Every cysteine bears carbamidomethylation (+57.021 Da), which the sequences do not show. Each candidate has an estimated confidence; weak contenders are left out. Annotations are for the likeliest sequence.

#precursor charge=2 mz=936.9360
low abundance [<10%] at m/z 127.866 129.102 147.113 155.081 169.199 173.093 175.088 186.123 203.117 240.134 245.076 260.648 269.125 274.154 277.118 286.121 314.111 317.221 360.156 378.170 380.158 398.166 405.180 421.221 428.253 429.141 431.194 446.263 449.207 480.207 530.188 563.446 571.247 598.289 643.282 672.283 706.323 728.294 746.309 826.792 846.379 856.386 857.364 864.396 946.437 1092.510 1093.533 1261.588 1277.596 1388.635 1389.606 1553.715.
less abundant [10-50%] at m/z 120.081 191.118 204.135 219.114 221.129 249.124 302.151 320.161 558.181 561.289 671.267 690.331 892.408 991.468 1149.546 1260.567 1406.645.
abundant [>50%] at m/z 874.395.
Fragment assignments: 1553.715 = y14, 249.124 = b2, 320.161 = b3, 449.207 = b4, 892.408 = b8, 302.151 = b3-18, 431.194 = b4-18, 874.395 = b8-18, 221.129 = a2, 155.081 = int(TA-18), 173.093 = int(TA), 120.081 = immonium F
Candidate peptides:
#1 FTAEEISNM[+15.9949]SVSTPSTR [90%]
PTMs: oxidation on M9
Formula: C77H125N21O31S
Calculated monoisotopic mass: 1871.8571 Da
Precursor mass error: +0.2 ppm
Bonds covered: 4 of 16
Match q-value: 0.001
Source protein: Uncharacterized protein LOC118273720 (LOC118273720, A0A9R0EN07)
Residues: 54-70
Organism: Spodoptera frugiperda
Measured neutral mass: 1871.857 Da

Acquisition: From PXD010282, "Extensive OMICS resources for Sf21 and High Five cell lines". Organisms in this study: Spodoptera frugiperda and Trichoplusia ni. Sample details: strain: High Five; material: cells; extract: tryptic peptides, high pH reversed-phase prefractionated; method: MaxQuant Andromeda peak list, HCD FTMS. Proteolysis was carried out with trypsin. Multiply charged fragments may be listed at their singly charged m/z, since the data were charge-deconvoluted.